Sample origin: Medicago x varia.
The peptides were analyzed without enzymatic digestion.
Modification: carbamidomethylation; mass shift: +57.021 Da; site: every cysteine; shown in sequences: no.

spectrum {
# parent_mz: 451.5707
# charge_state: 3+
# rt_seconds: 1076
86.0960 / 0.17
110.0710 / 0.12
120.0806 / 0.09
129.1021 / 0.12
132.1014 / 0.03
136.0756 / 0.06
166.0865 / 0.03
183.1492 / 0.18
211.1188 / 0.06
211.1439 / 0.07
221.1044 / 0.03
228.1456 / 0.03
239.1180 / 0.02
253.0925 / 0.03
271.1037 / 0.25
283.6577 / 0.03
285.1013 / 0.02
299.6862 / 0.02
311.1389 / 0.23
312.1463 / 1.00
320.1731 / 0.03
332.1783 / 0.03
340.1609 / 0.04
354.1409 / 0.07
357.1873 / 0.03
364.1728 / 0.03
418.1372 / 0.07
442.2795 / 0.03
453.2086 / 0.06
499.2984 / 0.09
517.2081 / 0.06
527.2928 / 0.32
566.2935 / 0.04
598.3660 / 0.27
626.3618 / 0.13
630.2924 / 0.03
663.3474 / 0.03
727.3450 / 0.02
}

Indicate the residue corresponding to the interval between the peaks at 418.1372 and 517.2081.
That is a gap of 99.0709, so it matches valine (V) (residue mass 99.0684).

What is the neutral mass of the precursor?
With 1.00728 as the proton mass, (m/z − 1.00728) × 3 = 1351.690 Da.

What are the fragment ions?
271.1037 is y(2) | 418.1372 is y(3) | 517.2081 is y(4) | 630.2924 is y(5) | 727.3450 is y(6) | 364.1728 is y(6)++ | 228.1456 is b(2) | 357.1873 is b(3) | 527.2928 is b(5) | 626.3618 is b(6) | 253.0925 is y(2)-H2O | 354.1409 is y(3)-CH4SO | 453.2086 is y(4)-CH4SO | 566.2935 is y(5)-CH4SO | 663.3474 is y(6)-CH4SO | 332.1783 is y(6)-CH4SO++ | 211.1188 is b(2)-NH3 | 340.1609 is b(3)-NH3 | 499.2984 is a(5) | 598.3660 is a(6) | 86.0960 is imm(L/I) | 110.0710 is imm(H)

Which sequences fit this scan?
ARELGVPIVM[+15.9949]HD (0.99)

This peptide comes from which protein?
Ribulose bisphosphate carboxylase large chain (rbcL, P04991, Medicago sativa), residues 257 to 268; number of other genes with the same peptide: 9.

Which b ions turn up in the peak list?
b2, b3, b5 and b6.

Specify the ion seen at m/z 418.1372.
What appears at m/z 418.1372 is y(3), namely the last 3 residues (MHD), charge 1+.